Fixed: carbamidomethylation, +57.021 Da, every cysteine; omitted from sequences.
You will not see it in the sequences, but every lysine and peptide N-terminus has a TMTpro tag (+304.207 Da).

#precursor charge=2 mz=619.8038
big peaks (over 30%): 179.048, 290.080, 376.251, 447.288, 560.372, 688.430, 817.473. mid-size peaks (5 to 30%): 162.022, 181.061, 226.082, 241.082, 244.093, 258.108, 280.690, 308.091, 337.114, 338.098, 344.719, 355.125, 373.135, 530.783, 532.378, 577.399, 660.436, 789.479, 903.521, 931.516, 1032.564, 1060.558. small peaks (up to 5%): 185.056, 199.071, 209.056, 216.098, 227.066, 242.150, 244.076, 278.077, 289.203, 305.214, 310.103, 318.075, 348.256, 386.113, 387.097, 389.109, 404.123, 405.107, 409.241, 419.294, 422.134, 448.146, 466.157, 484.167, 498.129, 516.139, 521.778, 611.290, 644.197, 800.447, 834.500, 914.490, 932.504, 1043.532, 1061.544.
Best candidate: AALQENEC - 99%
Molecular formula: C44[13C]7H84N12[15N]2O19S | Monoisotopic mass: 1237.5933 Da | Intensity explained: 80% | Backbone bonds with an ion: 7 of 7 | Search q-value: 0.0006 | Species: Mus musculus | Precursor neutral mass: 1237.593 Da | Termini: one end was not made by the enzyme
Peak identities: b3 560.37; b2 447.29; b4 688.43; y1 179.05; b5 817.47; y2-H2O 290.08; b1 376.25; b6 931.52; b7 1060.56; internal EN-H2O 226.08; internal EN 244.09; internal ENE-H2O 355.13; a3 532.38; a4 660.44; a5 789.48; y2 308.09; a7 1032.56; internal QE 258.11; internal ENE 373.14; a6 903.52; internal EN-CO 216.10; y3 422.13; a1 348.26; b5-NH3 800.45; b6-NH3 914.49; a2 419.29; parent-NH3++ 611.29; b7-NH3 1043.53; y3-NH3 405.11; y3-H2O 404.12; internal LQ 242.15; whole tag 305.21

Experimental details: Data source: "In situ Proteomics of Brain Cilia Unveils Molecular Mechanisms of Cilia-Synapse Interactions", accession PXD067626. The sample was sourced from Mus musculus. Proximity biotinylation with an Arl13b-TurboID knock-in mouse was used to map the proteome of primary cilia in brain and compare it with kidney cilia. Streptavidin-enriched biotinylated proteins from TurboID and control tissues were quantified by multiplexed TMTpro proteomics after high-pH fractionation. The sample: extract: streptavidin-enriched biotinylated proteins; fraction: fraction 1. Proteins were proteolysed with trypsin. The technique used to fragment the peptides was HCD.